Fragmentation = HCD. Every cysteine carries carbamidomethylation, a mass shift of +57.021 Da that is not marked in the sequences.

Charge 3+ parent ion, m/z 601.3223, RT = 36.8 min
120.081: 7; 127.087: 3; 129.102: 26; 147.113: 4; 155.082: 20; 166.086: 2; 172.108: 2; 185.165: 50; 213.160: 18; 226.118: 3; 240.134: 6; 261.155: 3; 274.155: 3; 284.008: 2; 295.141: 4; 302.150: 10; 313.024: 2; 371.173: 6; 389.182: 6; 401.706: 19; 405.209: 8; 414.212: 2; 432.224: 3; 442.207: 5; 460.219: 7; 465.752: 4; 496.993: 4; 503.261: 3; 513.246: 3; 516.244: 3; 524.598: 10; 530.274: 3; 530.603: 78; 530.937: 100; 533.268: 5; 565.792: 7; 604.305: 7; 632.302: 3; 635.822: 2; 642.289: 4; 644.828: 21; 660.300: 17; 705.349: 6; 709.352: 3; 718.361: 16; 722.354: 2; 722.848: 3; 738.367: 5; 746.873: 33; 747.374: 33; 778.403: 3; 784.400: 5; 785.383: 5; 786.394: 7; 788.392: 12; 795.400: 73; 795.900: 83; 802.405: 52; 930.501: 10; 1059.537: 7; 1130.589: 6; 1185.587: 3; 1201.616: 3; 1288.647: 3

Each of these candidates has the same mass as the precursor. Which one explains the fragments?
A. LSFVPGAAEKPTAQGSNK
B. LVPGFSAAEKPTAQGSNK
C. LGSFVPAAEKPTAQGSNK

(B)
Matched b and y ions by option: 15 for A, 21 for B and 15 for C.

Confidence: 99%
Annotation:
  530.937 y16 3+ isotope
  795.900 y16 2+ isotope
  530.603 y16 3+
  795.400 y16 2+
  802.405 y8
  185.165 a2
  747.374 y15 2+ isotope
  746.873 y15 2+
  129.102 y1-H2O
  644.828 y13 2+
  155.082 int(PG)
  401.706 y8 2+
  213.160 b2
  718.361 y14 2+
  930.501 y9
  302.150 int(PGF)
  405.209 y4
  1059.537 y10
  786.394 y16-H2O 2+
  565.792 y11 2+
  604.305 y6
  120.081 F immonium
  460.219 int(PGFSA)
  705.349 y7
  389.182 int(PGFS)
  1130.589 y11
  785.383 y8-NH3
  784.400 y8-H2O
  533.268 y5
  147.113 y1
  465.752 y9 2+
  261.155 y2
  127.087 int(PG-CO)
  516.244 y5-NH3
  530.274 y10 2+
  1288.647 y13
  1201.616 y12
  709.352 y14-H2O 2+
  166.086 y3-NH3 2+
  635.822 y13-H2O 2+